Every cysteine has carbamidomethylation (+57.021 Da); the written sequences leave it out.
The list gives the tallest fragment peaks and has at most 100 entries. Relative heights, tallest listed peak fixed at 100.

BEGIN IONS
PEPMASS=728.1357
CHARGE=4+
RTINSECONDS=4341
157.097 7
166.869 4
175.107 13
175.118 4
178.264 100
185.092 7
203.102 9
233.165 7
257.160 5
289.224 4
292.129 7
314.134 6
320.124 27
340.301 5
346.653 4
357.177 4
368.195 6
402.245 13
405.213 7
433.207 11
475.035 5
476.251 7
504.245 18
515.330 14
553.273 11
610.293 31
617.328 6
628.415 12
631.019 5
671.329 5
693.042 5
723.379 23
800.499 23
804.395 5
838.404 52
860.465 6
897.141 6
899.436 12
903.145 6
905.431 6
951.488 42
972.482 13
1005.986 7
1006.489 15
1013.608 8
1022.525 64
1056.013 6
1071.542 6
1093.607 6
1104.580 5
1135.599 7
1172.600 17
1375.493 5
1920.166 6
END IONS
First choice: TTESGFTPLHIAAHYGNVNVATLLLNR
Match confidence: highly likely, 90%
PTMs: none
Chemical formula: C130H205N37O39
Theoretical neutral mass: 2908.5195 Da
Share of listed intensity explained: 22%
Bonds covered: 10 of 26
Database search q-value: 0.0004
Protein: Ankyrin 2 (ANK2, A0A2I3MZ30)
Location: 244-270
Stretches of unproven order: E3-T7, P8-N17, A21-T22, L25-N26
Peak annotations:
- 175.118: y1
- 402.245: y3
- 515.330: y4
- 628.415: y5
- 800.499: y7
- 1013.608: y9
- 1093.607: y20^2
- 903.145: y25^3
- 203.102: b2
- 899.436: b17^2
- 1005.986: b19^2
- 185.092: b2-H2O
- 314.134: b3-H2O
- 175.107: a2
- 1006.489: b19^2+i
Likely interfering peptide: GDFIALDLGGSSFR/2 at m/z 727.87, with b3 320.124, b4 433.207, b5 504.245, y5 553.273, y6 610.293, b6 617.328, y7 723.379, y8 838.404, y9 951.488, y10 1022.525

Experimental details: Putamen and entorhinal cortex patches lysed in RIPA; 5 µg protein short SDS-PAGE, in-gel trypsin digestion, peptide extraction; label-free LC-MS/MS on Orbitrap Fusion Lumos. The sample: organism: Papio (baboon). Enzyme: trypsin. The mass spectrometer used was Orbitrap Fusion Lumos, with HCD as the fragmentation method.